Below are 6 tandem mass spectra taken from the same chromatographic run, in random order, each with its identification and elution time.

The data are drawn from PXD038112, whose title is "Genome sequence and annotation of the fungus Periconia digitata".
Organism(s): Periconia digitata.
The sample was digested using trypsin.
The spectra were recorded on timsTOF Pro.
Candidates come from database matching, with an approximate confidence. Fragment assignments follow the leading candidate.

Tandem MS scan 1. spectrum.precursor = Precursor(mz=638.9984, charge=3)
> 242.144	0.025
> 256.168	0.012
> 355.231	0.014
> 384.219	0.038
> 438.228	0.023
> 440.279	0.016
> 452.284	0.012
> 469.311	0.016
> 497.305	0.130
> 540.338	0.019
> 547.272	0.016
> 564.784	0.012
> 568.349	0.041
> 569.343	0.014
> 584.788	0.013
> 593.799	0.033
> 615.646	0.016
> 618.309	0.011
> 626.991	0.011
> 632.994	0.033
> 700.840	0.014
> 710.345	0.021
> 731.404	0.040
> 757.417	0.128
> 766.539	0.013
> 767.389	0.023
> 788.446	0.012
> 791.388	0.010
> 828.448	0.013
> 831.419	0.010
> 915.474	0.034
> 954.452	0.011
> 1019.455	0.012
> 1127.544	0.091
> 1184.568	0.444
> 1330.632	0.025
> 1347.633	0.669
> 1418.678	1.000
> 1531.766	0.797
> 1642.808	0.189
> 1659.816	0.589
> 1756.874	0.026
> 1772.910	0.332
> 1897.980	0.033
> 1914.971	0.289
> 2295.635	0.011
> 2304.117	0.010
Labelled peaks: y4 547.272, y6 757.417, y7 828.448, y8 915.474, y10 1127.544, y11 1184.568, y12 1347.633, y13 1418.678, y14 1531.766, y15 1659.816, y16 1772.910, b3 256.168, b4 384.219, b5 497.305, b6 568.349, b7 731.404, y12-NH3 1330.632, y13-H2O^2+ 700.840, y15-NH3 1642.808, a5 469.311, p-H2O^3+ 632.994, p 1914.971, internal-LQL 355.231
Rank 1: AALQLAYGPDSAPIKEDR
Match probability: 0.99
Competing matches: none
RT (min): 26.7

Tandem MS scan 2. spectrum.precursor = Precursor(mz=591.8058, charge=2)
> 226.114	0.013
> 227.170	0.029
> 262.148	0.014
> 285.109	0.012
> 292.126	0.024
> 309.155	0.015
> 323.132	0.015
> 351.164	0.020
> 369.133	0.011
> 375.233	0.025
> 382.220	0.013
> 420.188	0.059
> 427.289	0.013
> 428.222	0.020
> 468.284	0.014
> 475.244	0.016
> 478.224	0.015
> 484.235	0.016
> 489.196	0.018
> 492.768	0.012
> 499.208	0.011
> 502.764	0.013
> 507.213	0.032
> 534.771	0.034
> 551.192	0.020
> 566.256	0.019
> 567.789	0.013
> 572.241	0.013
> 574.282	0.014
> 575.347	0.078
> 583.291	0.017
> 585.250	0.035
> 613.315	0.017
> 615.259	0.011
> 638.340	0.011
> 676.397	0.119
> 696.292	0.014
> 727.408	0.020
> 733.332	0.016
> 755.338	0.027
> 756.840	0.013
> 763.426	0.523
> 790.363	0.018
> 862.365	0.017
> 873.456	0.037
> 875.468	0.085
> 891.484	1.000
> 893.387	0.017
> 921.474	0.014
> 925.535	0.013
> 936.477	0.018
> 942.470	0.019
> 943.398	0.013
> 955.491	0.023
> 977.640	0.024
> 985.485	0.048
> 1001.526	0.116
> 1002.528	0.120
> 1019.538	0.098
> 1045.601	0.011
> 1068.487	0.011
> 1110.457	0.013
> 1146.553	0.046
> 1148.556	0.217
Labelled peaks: y2 262.148, y3 375.233, y5 575.347, y6 676.397, y7 763.426, y7^2+ 382.220, y8 891.484, y9 1019.538, b2 292.126, b3 420.188, b4 507.213, b8 921.474, y8-H2O 873.456, y9-H2O 1001.526, y9-NH3 1002.528, b7-H2O 790.363, p-NH3^2+ 583.291
Rank 1: YQQSTSLLSR
Match probability: 0.99
Competing matches: none
RT (min): 15.6

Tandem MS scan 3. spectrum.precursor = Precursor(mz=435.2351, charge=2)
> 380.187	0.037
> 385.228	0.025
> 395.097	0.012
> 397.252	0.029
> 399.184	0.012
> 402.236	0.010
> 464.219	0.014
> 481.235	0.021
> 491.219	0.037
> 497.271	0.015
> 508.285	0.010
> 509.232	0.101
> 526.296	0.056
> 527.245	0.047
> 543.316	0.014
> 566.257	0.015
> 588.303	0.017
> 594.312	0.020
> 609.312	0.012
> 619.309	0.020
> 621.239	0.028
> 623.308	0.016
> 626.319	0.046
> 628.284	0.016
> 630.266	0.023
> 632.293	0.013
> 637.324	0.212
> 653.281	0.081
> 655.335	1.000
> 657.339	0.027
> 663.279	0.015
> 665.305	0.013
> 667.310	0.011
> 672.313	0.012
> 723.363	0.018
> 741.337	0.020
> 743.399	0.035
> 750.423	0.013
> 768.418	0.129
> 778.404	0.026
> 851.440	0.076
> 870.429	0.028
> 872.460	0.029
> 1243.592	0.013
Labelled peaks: y3 397.252, y4 526.296, y5 655.335, y6 768.418, b6 723.363, y4-H2O 508.285, y5-H2O 637.324, internal-ELH 380.187, internal-EELH 509.232
Rank 1: TIEELHK
Match probability: 0.99
Competing matches: none
RT (min): 3.9

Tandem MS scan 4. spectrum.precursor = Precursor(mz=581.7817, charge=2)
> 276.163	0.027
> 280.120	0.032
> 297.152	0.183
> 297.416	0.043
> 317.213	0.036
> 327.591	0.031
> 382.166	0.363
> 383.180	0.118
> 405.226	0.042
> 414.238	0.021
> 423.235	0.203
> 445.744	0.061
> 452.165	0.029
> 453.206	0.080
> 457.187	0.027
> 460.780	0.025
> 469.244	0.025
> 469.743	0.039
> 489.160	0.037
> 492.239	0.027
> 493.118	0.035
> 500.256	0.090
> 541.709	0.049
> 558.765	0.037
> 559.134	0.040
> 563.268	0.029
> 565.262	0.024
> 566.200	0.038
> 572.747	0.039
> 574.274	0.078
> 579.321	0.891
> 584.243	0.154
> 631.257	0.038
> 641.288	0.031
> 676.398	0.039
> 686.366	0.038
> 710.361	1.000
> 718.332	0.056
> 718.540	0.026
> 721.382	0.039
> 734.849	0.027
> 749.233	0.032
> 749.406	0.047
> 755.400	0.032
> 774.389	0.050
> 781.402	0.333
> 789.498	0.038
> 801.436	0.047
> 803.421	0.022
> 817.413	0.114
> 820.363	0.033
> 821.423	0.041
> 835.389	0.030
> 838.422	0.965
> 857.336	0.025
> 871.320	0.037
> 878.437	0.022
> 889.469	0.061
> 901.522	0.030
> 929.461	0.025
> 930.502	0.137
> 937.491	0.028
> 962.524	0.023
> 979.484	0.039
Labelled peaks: y2 276.163, y3 423.235, y5 579.321, y6 710.361, y7 781.402, y8 838.422, y9 937.491, y9^2+ 469.244, b4 382.166, b5 453.206, b6 584.243, y3-H2O 405.226, a3 297.152
Rank 1: [-17.0265]-QNVGAMGVFTR
Match probability: 0.99
Competing matches: none
RT (min): 33.2

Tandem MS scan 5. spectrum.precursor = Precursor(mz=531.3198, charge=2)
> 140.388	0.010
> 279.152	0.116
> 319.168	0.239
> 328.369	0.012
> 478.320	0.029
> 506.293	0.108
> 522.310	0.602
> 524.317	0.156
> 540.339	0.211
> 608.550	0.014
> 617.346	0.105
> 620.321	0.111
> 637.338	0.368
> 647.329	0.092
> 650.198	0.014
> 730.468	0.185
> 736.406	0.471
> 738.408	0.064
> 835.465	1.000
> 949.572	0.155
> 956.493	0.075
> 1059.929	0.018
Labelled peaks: y4 522.310, y5 637.338, y5^2+ 319.168, y6 736.406, y7 835.465, b5 540.339, y5-NH3 620.321
Rank 1: LLVVDPIHR
Match probability: 0.99
Competing matches: none
RT (min): 24.3

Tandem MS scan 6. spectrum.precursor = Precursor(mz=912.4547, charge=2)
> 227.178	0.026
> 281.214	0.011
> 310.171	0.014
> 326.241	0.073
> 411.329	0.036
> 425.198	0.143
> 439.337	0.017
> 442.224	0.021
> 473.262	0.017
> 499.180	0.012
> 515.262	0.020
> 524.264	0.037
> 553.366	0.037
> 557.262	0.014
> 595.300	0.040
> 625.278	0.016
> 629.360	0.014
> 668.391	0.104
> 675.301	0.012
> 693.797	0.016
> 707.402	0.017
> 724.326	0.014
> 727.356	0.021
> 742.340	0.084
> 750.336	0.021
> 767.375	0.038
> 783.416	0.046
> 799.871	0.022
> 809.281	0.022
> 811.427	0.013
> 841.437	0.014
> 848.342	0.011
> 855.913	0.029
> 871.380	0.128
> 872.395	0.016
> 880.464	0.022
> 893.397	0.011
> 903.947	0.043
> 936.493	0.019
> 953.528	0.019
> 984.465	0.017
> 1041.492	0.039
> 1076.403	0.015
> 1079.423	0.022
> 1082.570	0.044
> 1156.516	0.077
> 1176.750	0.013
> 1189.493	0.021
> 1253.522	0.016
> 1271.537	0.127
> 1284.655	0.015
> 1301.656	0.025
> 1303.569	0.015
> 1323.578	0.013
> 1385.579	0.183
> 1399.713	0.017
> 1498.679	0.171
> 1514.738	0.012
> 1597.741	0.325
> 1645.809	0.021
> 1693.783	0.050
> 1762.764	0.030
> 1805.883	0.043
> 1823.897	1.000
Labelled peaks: y2 310.171, y3 425.198, y4 524.264, y5 595.300, y6 742.340, y7 871.380, y8 984.465, y9 1041.492, y10 1156.516, y11 1271.537, y12 1385.579, y13 1498.679, y14 1597.741, y15^2+ 855.913, b2 227.178, b3 326.241, b5 553.366, b6 668.391, b7 783.416, b9 953.528, b10 1082.570, b13 1399.713, b14 1514.738, y6-H2O 724.326, y11-H2O 1253.522, y15-NH3 1693.783, b9-NH3 936.493, p-NH3^2+ 903.947, p 1823.897, internal-VIND 442.224
Rank 1: ILVINDDGLEM[+15.9949]AVDYK
Match probability: 0.99
Competing matches: none
RT (min): 34.0